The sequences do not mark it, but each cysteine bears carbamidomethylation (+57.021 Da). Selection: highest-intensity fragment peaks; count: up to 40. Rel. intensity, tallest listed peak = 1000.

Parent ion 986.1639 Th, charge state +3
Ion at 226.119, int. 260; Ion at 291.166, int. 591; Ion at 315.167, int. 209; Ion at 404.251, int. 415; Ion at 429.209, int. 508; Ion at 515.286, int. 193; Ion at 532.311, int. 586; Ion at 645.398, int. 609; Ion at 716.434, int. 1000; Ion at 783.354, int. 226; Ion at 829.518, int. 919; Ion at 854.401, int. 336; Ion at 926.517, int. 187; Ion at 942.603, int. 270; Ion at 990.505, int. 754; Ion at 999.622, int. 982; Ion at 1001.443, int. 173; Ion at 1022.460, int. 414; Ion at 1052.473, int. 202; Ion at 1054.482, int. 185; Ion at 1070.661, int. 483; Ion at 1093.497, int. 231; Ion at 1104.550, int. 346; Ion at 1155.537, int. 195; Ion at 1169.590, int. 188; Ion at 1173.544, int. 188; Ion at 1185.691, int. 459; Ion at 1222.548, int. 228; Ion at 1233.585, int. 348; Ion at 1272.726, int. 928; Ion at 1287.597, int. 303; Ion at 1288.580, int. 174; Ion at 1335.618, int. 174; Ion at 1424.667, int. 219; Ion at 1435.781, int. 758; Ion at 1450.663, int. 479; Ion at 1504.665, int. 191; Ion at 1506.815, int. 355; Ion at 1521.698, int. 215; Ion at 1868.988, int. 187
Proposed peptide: ATAANPGAEAFATNYAYSDAGLLAIQISGK [99%]
Chemical formula: C131H202N34O44; Error: +2.9 ppm; Explained intensity: 73%; From protein: Cytochrome b-c1 complex subunit 2, mitochondrial (SMACR_07797, A0A8S8ZML6); Species: Sordaria macrospora
Fragment ions:
y3 291.17
y4 404.25
y5 532.31
y6 645.40
y7 716.43
y8 829.52
y9 942.60
y10 999.62
y11 1070.66
y12 1185.69
y13 1272.73
y14 1435.78
y15 1506.82
b4 315.17
b5 429.21
b10 854.40
b13 1173.54
b14 1287.60
b15 1450.66
b16 1521.70
y5-NH3 515.29
b3-H2O 226.12
b13-H2O 1155.54
b16-NH3 1504.67

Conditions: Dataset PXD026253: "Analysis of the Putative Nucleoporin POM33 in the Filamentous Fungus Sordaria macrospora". In terms of species, the sample is from Sordaria macrospora. Sample conditions: material: mycelium; medium: biomalt maize medium (BMM), liquid; time: 3 days growth; extract: anti-TagRFP-T pulldown, in-gel tryptic digest. The digesting enzyme was trypsin. The instrument used was Q Exactive HF. Fragment peaks have been charge-reduced to 1+ wherever their charge could be determined.